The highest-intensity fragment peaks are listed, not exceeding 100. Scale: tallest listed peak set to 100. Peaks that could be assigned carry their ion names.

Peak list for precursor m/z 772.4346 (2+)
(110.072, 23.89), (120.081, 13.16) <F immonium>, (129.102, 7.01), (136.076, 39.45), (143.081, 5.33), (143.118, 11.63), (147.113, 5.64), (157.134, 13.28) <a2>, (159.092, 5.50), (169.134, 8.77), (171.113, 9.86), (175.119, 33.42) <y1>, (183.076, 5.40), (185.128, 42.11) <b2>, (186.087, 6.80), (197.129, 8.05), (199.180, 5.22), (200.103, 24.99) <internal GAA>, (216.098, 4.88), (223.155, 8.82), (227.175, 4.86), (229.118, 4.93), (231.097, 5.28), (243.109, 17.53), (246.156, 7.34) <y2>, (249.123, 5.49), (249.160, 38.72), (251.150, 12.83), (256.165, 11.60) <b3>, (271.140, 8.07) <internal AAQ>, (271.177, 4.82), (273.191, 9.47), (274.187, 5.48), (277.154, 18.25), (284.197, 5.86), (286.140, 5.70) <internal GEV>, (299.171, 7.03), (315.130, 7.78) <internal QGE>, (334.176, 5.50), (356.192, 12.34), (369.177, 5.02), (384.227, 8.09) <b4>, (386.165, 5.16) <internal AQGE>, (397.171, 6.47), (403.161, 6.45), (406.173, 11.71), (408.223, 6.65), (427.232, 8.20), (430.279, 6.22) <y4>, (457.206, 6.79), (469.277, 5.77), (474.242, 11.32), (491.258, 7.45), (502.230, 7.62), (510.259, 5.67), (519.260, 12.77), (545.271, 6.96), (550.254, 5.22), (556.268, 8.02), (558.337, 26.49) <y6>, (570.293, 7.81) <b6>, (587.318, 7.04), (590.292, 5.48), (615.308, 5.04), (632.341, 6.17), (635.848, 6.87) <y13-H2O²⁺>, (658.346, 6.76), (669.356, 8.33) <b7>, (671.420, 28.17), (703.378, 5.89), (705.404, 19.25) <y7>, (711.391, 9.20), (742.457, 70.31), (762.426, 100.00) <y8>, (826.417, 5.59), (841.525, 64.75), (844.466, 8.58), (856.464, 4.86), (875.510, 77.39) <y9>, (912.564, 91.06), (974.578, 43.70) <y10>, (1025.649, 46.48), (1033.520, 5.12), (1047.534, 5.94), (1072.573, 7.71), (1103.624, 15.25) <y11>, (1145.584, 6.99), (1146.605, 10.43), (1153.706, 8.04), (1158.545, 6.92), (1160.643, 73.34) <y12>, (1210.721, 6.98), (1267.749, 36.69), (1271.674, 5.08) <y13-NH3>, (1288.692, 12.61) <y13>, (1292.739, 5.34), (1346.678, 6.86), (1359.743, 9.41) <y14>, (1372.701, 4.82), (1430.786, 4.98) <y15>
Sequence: IAAQGEVLGFGAALAR
P(correct): 0.99
Modifications: none; Chemical formula: C69H114N20O20; Mass error: +1.8 ppm; Share of listed intensity explained: 40%; Bonds covered: 13 of 15; Protein's organism: Paracoccus denitrificans; Measured neutral mass: 1542.855 Da
Likely also present: LYGGQLAVAGNIIVR (2+, m/z 772.45): y2 274.187, b2 277.154, b3 334.176, b5 519.260, b6 632.341, y6 671.420, b7 703.378, y7 742.457, y8 841.525, y9 912.564, y10 1025.649, y11 1153.706, y12 1210.721, y13 1267.749

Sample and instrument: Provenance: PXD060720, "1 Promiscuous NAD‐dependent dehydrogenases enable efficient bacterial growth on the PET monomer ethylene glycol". Organism: Paracoccus denitrificans SD1. The sample: material: cells. The peptides come from proteins digested with trypsin. Data were collected with HCD fragmentation on Orbitrap Exploris 480.